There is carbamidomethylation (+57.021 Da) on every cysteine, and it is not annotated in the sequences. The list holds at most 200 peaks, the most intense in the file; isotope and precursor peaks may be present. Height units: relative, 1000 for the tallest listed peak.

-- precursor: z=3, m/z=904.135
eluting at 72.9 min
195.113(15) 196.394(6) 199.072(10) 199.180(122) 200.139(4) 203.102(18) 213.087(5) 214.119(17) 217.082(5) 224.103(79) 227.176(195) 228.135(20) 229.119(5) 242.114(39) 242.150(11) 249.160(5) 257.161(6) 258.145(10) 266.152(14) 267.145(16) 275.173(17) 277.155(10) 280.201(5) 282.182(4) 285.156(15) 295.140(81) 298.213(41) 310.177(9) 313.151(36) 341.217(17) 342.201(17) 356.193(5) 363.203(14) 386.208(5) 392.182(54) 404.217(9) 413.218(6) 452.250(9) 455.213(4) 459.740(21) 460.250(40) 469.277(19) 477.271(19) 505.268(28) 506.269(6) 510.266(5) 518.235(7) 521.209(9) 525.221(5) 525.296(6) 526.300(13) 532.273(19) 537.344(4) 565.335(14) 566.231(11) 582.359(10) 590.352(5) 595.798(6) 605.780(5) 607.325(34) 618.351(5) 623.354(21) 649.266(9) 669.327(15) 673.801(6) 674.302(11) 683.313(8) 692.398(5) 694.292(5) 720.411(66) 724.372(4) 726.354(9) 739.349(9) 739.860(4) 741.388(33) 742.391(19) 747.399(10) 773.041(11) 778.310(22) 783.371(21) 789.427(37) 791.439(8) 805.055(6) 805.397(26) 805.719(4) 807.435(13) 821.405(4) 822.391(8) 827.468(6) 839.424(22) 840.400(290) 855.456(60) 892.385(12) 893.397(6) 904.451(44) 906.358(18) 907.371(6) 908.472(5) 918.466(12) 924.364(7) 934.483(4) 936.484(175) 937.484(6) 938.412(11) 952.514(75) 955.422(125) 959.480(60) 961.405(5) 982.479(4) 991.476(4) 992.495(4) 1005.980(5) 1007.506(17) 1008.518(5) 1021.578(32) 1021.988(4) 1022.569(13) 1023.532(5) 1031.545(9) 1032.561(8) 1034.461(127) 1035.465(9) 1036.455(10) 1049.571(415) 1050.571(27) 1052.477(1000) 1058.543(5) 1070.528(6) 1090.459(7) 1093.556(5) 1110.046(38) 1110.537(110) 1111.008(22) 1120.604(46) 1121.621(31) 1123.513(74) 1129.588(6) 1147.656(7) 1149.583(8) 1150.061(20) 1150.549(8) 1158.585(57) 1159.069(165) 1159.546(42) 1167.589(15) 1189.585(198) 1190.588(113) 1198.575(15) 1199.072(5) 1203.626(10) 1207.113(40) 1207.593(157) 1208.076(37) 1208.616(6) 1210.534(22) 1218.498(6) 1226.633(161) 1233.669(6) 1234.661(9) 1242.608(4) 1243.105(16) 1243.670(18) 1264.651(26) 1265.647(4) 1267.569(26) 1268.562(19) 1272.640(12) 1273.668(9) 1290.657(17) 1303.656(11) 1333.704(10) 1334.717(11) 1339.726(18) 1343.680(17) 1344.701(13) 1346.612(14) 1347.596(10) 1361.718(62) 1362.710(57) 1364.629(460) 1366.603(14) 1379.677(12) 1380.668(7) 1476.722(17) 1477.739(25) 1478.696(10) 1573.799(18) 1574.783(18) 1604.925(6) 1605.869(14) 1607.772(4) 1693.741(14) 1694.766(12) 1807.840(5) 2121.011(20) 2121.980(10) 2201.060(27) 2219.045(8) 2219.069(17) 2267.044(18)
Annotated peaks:
y2	275.173
y3	404.217
y4	532.273
y5	669.327
y6	726.354
y7	783.371
y8	840.400
y9	955.422
y10	1052.477
y11	1123.513
y12	1210.534
y12^2	605.780
y13	1267.569
y14	1364.629
y15^2	739.349
y21	2121.980
y22	2219.069
y22^2	1110.046
y23^2	1158.585
y24^2	1207.113
y25^2	1242.608
b2	227.176
b3	298.213
b12	1233.669
y2-18	257.161
y2-17	258.145
y3-18	386.208
y8-18	822.391
y9-17	938.412
y10-18	1034.461
y10-17^2	518.235
y14-18	1346.612
y14-17	1347.596
y14-18^2	673.801
y14-17^2	674.302
y22-18	2201.060
y23-18^2	1149.583
y23-17^2	1150.061
y24-17^2	1198.575
y26-17^2	1290.657
b3-18	280.201
a2	199.180
internal-PP	195.113
internal-SE-18	199.072
internal-PN[+0.9840]	213.087
internal-SE	217.082
internal-PGS-18	224.103
internal-PGS	242.114
internal-APP	266.152
internal-LAP	282.182
internal-PGSA	313.151
internal-APPP	363.203
internal-PPAF	413.218
internal-PN[+0.9840]GGGH	521.209
internal-PPAFI	526.300
internal-PPPPAF	607.325
internal-PPPAFI	623.354
y10-18 iso1	1035.465
y24-17^2 iso1	1199.072
y13 iso1	1268.562
Assignment: ILAPPPPAFISELPGSAPN[+0.9840]GGGHQEQK
Probability correct: 0.99
Other contenders: none
Modifications: deamidation on N19
Elemental formula: C122H188N32O38
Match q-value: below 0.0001
Source protein: Protein BZZ1 (SMACR_03228, A0A8S8ZU97)
Taxon: Sordaria macrospora
Neutral mass: 2709.383 Da

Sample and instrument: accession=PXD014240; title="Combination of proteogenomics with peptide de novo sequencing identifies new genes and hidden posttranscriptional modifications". The sample was taken from Sordaria macrospora. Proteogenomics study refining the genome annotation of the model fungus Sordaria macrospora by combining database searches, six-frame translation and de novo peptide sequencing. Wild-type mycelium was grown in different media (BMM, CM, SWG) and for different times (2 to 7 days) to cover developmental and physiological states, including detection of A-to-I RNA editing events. Sample details: strain: R19027 (wild type); genotype: wild type; genome: PRJNA391581; material: mycelium; time: 7 days; medium: BMM liquid medium; method: trypsin digestion, pH 8. The protein sample was treated with trypsin for digestion.